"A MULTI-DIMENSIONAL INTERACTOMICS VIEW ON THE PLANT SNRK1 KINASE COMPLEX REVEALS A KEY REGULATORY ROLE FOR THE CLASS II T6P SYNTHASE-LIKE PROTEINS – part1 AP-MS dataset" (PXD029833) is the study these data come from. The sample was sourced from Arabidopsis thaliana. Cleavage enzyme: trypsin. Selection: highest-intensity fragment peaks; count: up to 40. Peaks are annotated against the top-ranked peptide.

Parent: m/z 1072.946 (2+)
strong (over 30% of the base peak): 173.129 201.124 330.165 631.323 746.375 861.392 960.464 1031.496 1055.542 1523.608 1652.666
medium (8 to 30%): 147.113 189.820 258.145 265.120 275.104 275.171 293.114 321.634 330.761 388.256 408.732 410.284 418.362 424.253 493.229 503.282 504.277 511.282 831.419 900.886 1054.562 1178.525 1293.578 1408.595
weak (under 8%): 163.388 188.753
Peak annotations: 861.392 (y7), 173.129 (a2), 1523.608 (y13), 201.124 (b2), 1031.496 (y9), 330.165 (b3), 960.464 (y8), 1652.666 (y14), 746.375 (y6), 503.282 (y4), 275.171 (y2), 258.145 (y2-NH3), 1178.525 (y10), 1408.595 (y12), 388.256 (y3), 1293.578 (y11), 493.229 (b4), 275.104 (int(EY-H2O)), 293.114 (int(EY)), 265.120 (int(EY-CO)), 147.113 (y1)
Match: SIEYEDDDM(+15.99)AVDDQDIQK (99%)
Theoretical neutral mass: 2143.8739 Da
Bond coverage: 15 of 17
Stretches of unproven order: S1-I2, D13-Q14